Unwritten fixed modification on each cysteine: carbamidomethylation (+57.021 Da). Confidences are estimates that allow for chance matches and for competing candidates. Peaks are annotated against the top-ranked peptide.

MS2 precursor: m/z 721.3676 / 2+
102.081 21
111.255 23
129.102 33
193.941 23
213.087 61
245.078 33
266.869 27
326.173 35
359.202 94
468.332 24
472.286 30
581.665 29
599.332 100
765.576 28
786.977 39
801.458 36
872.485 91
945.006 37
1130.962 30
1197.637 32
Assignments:
  599.332 y(10)++
  359.202 y(3)
  872.485 y(7)
  213.087 int PD
  801.458 y(6)
  326.173 int PDI
  245.078 b(2)
  1197.637 y(10)
  472.286 y(4)
Best match: DEPDIASK[GG]IPSR, 90%
Modifications: a diglycine remnant of ubiquitin on K8; Precursor mass error: -0.2 ppm; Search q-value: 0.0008; Protein match: Protein ITPRID2 (ITPRID2, P28290); Residues: 192-203; Species: Homo sapiens; Precursor neutral mass: 1440.721 Da; Stretches of unproven order: D1-E2, P3-I5, S7-K8, P10-R12

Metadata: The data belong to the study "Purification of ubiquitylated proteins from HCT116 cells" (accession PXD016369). Sample species: Homo sapiens. Urea lysis with bortezomib; ubiquitylated proteins captured with biotinylated TR-TUBE and streptavidin beads, trypsin digestion, K-ε-GG antibody enrichment of di-Gly peptides, SDB/GC desalting; label-free LC-MS/MS on Q Exactive. Recorded for this sample: strain: HCT116; material: cells; health: colon carcinoma; treatment: untreated; dose: 0 M; time: 0 min; extract: di-Gly peptide enrichment of TUBE-captured ubiquitylated proteins. The digesting enzyme was trypsin. Instrument used: Q Exactive.